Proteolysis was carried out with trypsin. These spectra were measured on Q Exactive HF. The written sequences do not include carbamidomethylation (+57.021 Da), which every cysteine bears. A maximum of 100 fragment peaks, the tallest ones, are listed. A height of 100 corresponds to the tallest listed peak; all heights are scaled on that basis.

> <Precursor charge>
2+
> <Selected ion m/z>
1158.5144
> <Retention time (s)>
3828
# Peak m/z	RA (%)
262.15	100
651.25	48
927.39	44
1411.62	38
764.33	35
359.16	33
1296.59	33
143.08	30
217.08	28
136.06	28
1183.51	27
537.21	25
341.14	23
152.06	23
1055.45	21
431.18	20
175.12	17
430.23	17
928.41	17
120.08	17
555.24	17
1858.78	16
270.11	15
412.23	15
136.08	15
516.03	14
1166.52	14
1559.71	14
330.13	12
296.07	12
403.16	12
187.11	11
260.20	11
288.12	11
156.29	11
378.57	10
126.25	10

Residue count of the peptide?
20 residues.

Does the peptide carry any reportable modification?
No, none.

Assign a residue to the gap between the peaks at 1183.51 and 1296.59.
Observed difference: 113.08. Matching residue: leucine or isoleucine (L/I). Residue mass: 113.08.

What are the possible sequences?
AATDVDANFDLQQYLNCDSR, probability 99%

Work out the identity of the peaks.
[(120.08, "F immonium"), (136.08, "Y immonium"), (143.08, "b2"), (175.12, "y1"), (217.08, "int(TD)"), (262.15, "y2"), (270.11, "int(ATD-18)"), (288.12, "int(ATD)"), (341.14, "b4-18"), (359.16, "b4"), (431.18, "int(TDVD)"), (537.21, "y4"), (555.24, "b6-18"), (651.25, "y5"), (764.33, "y6"), (927.39, "y7"), (1055.45, "y8"), (1183.51, "y9"), (1296.59, "y10"), (1411.62, "y11"), (1858.78, "y15")]

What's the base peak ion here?
m/z: 262.15 | Ion: y2 | Description: the last 2 residues (SR), charge 1+

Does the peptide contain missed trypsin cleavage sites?
It has none.